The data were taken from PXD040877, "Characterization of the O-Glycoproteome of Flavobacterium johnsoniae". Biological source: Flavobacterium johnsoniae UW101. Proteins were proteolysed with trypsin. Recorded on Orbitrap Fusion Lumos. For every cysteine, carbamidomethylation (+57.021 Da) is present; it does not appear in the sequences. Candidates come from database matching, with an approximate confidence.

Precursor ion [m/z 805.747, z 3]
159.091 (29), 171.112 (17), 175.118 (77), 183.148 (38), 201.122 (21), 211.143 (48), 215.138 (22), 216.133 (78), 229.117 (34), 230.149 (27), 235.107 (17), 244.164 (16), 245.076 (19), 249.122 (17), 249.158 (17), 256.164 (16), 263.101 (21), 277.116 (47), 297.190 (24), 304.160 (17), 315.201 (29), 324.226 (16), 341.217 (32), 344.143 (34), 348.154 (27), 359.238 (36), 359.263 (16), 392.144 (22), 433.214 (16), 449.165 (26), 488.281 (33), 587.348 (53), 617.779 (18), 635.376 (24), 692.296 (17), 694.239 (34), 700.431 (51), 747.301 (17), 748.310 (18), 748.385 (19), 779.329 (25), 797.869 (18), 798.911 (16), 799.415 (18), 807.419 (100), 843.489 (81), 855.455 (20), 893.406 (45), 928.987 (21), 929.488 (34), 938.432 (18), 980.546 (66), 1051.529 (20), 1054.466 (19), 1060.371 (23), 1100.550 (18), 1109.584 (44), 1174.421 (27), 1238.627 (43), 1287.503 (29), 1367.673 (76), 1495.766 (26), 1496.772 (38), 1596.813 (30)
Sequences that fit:
1) SKVEDFLTKEEEHE[Methyl]IVEAIR | fairly high, 90%
Modified residues: methylation on E14; Chemical formula: C106H171N27O37; Theoretical neutral mass: 2414.2329 Da; Matched intensity: 58%; Protein match: TPM domain-containing protein (Fjoh_1890, A5FIP5); Position in protein: 2-21; Taxon: Flavobacterium johnsoniae; Precursor neutral mass: 2414.219 Da; Stretches of unproven order: S1-K2, E4-D5, A18-I19
Annotation:
- 175.118: y1+
- 201.122: int. VE-CO
- 215.138: int. LT
- 216.133: b2+
- 229.117: int. VE
- 230.149: int. TK
- 235.107: int. DF-CO
- 245.076: int. ED
- 263.101: int. DF
- 297.190: b3-H2O+
- 315.201: b3+
- 344.143: int. VED
- 359.238: y3+
- 392.144: int. EDF
- 488.281: y4+
- 587.348: y5+
- 700.431: y6+
- 748.385: y12++
- 798.911: y13++
- 799.415: y13++ M+1
- 843.489: y7+
- 855.455: y14++
- 928.987: y15++
- 929.488: y15++ M+1
- 980.546: y8+
- 1100.550: y18++
- 1109.584: y9+
- 1238.627: y10+
- 1367.673: y11+
- 1495.766: y12+
- 1496.772: y12+ M+1
- 1596.813: y13+